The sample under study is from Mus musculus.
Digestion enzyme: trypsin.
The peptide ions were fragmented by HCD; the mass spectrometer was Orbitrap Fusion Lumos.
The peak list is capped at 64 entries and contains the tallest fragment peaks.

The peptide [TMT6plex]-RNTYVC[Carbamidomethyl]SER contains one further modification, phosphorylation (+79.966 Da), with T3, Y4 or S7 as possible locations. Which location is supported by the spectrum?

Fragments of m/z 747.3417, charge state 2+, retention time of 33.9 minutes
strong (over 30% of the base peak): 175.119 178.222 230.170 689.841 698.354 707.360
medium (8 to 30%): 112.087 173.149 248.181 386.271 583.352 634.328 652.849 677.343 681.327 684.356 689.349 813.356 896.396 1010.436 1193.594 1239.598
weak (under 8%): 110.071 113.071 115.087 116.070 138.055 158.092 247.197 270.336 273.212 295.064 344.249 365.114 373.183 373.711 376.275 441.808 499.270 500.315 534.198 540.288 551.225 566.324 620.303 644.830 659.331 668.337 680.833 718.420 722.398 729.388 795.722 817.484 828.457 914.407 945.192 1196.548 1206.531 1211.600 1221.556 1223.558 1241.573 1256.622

[TMT6plex]-RNT[Phospho]YVC[Carbamidomethyl]SER, with T3 as the site. Putting the modification on T3 matches b3 at 681.327 and y6 at 813.356; putting it on Y4 does not. On the basis of y4 at 551.225, b3 at 681.327 and y6 at 813.356, the site that fits is T3, not S7.

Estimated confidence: very high
Peak assignments: 112.087 [imm(R-NH3)]; 158.092 [y1-NH3]; 175.119 [y1]; 230.170 [intact tag]; 373.183 [y3-H2O]; 373.711 [b4-H3PO4²⁺]; 386.271 [b1]; 500.315 [b2]; 534.198 [y4-NH3]; 551.225 [y4]; 583.352 [b3-H3PO4]; 681.327 [b3]; 698.354 [parent-H3PO4²⁺]; 813.356 [y6]; 896.396 [y7-H3PO4]; 1010.436 [y8-H3PO4]